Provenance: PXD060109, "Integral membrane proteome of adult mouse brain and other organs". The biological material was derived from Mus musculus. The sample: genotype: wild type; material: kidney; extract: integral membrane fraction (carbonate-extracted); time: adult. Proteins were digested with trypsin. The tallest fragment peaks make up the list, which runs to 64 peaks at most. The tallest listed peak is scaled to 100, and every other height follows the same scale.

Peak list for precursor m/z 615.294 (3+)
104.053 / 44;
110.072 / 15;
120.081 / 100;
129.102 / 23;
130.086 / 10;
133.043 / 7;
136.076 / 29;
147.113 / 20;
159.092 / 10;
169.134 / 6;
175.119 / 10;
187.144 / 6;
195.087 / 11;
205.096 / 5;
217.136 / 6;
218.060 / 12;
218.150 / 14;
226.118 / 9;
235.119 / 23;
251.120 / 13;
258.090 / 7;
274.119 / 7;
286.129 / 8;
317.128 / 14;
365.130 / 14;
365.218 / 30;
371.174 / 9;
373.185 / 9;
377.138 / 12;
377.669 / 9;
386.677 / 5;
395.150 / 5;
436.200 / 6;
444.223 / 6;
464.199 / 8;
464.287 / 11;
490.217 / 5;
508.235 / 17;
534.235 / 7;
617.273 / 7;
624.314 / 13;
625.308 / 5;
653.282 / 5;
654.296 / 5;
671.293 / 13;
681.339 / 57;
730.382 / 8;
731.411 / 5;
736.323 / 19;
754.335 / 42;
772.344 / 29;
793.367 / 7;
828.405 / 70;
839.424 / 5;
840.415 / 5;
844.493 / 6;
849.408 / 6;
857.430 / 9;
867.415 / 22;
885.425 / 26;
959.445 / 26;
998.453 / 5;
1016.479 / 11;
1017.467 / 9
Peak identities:
104.053  M immonium
110.072  H immonium
120.081  F immonium
129.102  y1-H2O
130.086  y1-NH3
133.043  C(cam) immonium
136.076  Y immonium
147.113  y1
205.096  internal FG
218.060  internal GC(cam)
218.150  y2
235.119  b2
258.090  internal PC(cam)
317.128  internal GC(cam)V
365.130  internal FGC(cam)
365.218  y3
371.174  internal PC(cam)L
377.138  b3-H2O
377.669  b6-H2O++
386.677  b6++
395.150  b3
464.199  internal FGC(cam)V
464.287  y4
490.217  b4-H2O
508.235  b4
534.235  internal PC(cam)LY
624.314  y5
653.282  b5-H2O
671.293  b5
681.339  y6
754.335  b6-H2O
772.344  b6
828.405  y7
857.430  a7
867.415  b7-H2O
885.425  b7
959.445  y8
998.453  b8-H2O
1016.479  b8
Shortlist: {"HPC(cam)LYTLMFGC(cam)VFAK": 0.99}
Modifications: carbamidomethylation on C3 and carbamidomethylation on C11
Chemical formula: C85H126N20O20S3
Monoisotopic mass: 1842.8619 Da
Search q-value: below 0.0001
Protein: Cholinephosphotransferase 1 (Chpt1, Q8C025)